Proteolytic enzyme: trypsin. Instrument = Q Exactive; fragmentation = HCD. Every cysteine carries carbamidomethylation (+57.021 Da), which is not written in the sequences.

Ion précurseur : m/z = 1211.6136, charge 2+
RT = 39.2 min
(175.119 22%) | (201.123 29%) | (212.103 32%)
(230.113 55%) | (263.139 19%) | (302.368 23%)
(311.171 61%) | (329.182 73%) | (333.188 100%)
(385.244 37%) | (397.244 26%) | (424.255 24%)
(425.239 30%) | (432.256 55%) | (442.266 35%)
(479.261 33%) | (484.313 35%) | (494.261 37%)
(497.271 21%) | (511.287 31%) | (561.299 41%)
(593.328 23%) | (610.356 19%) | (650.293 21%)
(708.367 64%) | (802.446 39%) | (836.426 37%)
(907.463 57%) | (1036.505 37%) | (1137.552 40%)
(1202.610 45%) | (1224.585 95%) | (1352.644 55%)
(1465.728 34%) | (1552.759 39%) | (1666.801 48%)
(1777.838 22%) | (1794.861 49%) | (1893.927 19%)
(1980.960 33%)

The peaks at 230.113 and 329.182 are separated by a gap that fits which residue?
Peak-to-peak difference 99.069; matches valine (V), residue mass 99.068.

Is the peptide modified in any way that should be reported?
No modification to report.

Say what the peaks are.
{"175.119": "y1", "201.123": "int TV", "212.103": "b2-H2O", "230.113": "b2", "311.171": "b3-H2O", "329.182": "b3", "333.188": "y3", "424.255": "b4-H2O", "425.239": "b4-NH3", "432.256": "y4", "442.266": "b4", "511.287": "b5-H2O", "561.299": "y5", "610.356": "b6-H2O", "708.367": "y6", "836.426": "y7", "907.463": "y8", "1036.505": "y9", "1137.552": "y10", "1202.610": "precursor-H2O 2+", "1224.585": "y11", "1352.644": "y12", "1465.728": "y13", "1552.759": "y14", "1666.801": "y15", "1777.838": "y16-NH3", "1794.861": "y16", "1893.927": "y17", "1980.960": "y18"}

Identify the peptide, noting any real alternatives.
QTVISVQNSLQSTEAQFEVGTR
Est. probability: 99%
Other possibilities: none

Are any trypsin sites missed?
Missed cleavages: none.

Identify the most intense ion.
m/z 333.188: y3, the last 3 residues (GTR), charge 1+.